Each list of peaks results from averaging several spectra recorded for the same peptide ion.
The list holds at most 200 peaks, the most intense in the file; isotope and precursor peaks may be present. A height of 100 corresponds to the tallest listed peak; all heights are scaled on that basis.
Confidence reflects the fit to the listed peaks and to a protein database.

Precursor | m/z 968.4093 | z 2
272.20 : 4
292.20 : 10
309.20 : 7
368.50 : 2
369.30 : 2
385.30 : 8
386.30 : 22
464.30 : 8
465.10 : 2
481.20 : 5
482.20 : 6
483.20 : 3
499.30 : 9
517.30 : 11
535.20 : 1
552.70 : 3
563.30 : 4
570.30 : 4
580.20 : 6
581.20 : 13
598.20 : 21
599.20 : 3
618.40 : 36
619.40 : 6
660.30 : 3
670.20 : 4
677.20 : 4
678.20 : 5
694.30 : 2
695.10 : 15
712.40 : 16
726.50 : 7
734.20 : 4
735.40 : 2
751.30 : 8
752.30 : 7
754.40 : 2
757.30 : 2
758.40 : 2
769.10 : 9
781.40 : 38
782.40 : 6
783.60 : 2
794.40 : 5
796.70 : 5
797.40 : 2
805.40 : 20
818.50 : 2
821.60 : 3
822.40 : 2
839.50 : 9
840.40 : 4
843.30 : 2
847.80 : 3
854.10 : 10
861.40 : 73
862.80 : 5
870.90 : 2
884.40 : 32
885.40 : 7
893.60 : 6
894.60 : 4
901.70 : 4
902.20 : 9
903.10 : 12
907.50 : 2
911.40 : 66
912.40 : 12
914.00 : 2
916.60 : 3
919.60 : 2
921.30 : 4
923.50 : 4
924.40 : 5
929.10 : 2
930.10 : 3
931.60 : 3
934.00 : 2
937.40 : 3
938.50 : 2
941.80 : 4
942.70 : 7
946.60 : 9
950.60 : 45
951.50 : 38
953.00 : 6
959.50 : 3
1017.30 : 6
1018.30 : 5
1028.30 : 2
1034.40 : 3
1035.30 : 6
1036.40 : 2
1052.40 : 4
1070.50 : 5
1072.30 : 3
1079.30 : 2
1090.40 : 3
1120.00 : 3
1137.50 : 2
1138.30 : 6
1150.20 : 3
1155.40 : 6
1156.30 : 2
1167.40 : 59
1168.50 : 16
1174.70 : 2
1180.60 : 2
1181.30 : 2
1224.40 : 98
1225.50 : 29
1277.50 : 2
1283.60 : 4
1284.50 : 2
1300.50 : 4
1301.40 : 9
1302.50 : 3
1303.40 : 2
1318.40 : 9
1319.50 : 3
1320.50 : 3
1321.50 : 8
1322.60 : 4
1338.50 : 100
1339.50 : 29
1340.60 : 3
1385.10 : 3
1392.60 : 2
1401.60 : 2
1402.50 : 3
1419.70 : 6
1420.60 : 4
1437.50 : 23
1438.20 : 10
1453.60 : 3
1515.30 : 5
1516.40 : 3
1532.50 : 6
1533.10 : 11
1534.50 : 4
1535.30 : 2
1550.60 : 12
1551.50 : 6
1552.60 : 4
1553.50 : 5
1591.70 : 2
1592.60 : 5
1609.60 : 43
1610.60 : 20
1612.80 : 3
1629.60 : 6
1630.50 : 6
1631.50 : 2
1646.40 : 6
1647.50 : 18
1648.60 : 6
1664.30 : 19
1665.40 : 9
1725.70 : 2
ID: NPDGDVNGPWCYTMNPR - secure
From protein: Plasminogen (Plg, Q01177)
Peak assignments: 272.20: y2, 386.30: y3, 517.30: y4, 618.40: y5, 781.40: y6, 884.40: y7, 1070.50: y8, 1167.40: y9, 1224.40: y10, 1338.50: y11, 1437.50: y12, 1609.60: y14, 805.40: y14(2+), 911.40: y16(2+), 598.20: b6, 712.40: b7, 769.10: b8, 1155.40: b11, 1318.40: b12, 1550.60: b14, 1321.50: y11-NH3, 1591.70: y14-H2O, 1592.60: y14-NH3, 309.20: b3-H2O, 481.20: b5-H2O, 482.20: b5-NH3, 580.20: b6-H2O, 581.20: b6-NH3, 694.30: b7-H2O, 695.10: b7-NH3, 751.30: b8-H2O, 1034.40: b10-H2O, 1035.30: b10-NH3, 1138.30: b11-NH3, 1300.50: b12-H2O, 1301.40: b12-NH3, 1402.50: b13-NH3, 1532.50: b14-H2O, 1647.50: b15-NH3, 499.30: b5 or y4-H2O, 483.20: b5-NH3 13C, 599.20: b6 13C, 619.40: y5 13C, 782.40: y6 13C, 885.40: y7 13C, 1036.40: b10-NH3 13C, 1156.30: b11 13C, 1168.50: y9 13C, 1225.50: y10 13C, 1302.50: b12-NH3 13C, 1319.50: b12 13C, 1322.60: y11-NH3 13C, 1339.50: y11 13C, 1551.50: b14 13C, 1610.60: y14 13C, 1648.60: b15-NH3 13C

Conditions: Source species: Rattus norvegicus. Note that fragmentation was by CID. Fragments were measured at unit resolution, so match them within 0.5 m/z.